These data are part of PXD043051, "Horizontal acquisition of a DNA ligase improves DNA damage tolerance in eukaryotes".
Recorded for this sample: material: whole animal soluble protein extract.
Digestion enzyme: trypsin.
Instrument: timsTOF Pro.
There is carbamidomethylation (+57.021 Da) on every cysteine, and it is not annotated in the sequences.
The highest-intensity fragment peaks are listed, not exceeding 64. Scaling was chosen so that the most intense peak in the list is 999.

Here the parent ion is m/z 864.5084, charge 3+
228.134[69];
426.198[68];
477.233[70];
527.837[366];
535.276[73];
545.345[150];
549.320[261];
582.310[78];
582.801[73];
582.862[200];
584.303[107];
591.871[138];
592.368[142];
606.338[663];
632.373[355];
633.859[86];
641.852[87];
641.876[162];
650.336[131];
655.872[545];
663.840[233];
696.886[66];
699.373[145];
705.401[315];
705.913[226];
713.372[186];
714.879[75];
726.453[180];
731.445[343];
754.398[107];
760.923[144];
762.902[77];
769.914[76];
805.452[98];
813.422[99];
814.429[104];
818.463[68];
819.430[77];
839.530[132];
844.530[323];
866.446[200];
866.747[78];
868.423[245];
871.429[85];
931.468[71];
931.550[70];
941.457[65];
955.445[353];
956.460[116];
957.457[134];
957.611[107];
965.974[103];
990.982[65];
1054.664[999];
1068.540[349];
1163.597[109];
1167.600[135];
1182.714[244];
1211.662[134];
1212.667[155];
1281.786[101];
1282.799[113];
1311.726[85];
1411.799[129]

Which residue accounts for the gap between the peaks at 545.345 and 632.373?
Peak-to-peak difference 87.028; matches serine (S), residue mass 87.032.

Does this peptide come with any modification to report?
No modifications to list.

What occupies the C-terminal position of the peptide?
Arginine, symbol R.

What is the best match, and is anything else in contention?
1) KGLISNILEENVVQPLLVSVSAIR (prob. 0.99)

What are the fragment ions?
545.35 is y5 | 632.37 is y6 | 731.45 is y7 | 844.53 is y8 | 957.61 is y9 | 1054.66 is y10 | 527.84 is y10++ | 1182.71 is y11 | 591.87 is y11++ | 1281.79 is y12 | 726.45 is b7 | 839.53 is b8 | 549.32 is b10++ | 1211.66 is b11 | 606.34 is b11++ | 655.87 is b12++ | 705.40 is b13++ | 582.86 is y11-H2O++ | 696.89 is b13-NH3++ | 760.92 is b14-NH3++ | 228.13 is int. NI | 592.37 is y11++ isotope | 1212.67 is b11 isotope | 1282.80 is y12 isotope

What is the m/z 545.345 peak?
The peak at m/z 545.345 belongs to y5, i.e. the last 5 residues (VSAIR), charge 1+.